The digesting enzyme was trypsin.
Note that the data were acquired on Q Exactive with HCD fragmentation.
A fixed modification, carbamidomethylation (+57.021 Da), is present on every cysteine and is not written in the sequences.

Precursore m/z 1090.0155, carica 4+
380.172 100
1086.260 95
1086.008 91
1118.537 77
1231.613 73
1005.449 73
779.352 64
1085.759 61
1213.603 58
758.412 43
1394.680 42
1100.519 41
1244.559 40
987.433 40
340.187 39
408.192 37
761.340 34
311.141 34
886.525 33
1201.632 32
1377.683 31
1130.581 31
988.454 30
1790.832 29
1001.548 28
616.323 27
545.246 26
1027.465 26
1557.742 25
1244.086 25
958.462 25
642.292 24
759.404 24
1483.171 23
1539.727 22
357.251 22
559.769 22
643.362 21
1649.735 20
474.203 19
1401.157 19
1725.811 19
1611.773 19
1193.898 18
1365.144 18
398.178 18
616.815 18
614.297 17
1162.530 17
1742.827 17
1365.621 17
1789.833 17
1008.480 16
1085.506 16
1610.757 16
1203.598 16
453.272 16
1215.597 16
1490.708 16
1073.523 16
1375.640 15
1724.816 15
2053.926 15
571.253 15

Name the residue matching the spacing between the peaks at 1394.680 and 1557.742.
The gap amounts to 163.062; the matching residue is tyrosine (Y) at residue mass 163.063.

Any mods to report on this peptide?
No reportable modification.

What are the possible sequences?
HPYFYAPELLYYANKYNGVFQECCQAEDKGACLLPK [confident]

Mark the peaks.
311.141,int(YF)
340.187,int(PEL)
357.251,y3
380.172,b3-H2O
398.178,b3
408.192,int(PYF)
453.272,int(PELL)
474.203,int(YFY)
545.246,b4
559.769,b9 2+
571.253,int(PYFY)
642.292,int(PYFYA)
758.412,y7
761.340,b6-H2O
779.352,b6
886.525,y8
987.433,b8-H2O
988.454,y25 3+
1001.548,y9
1005.449,b8
1008.480,b16-H2O 2+
1027.465,y17 2+
1085.506,precursor-H2O 4+
1085.759,precursor-NH3 4+
1086.008,precursor-NH3 4+ iso1
1086.260,precursor-NH3 4+ iso2
1100.519,b9-H2O
1118.537,b9
1130.581,y10
1162.530,y20 2+
1201.632,y11
1213.603,b10-H2O
1231.613,b10
1365.144,y23 2+
1394.680,b11
1539.727,b12-H2O
1557.742,b12
1610.757,b13-H2O
1611.773,b13-H2O iso1
1649.735,y14
1724.816,b14-H2O
1725.811,b14-NH3
1742.827,b14
1789.833,y30 2+
2053.926,y17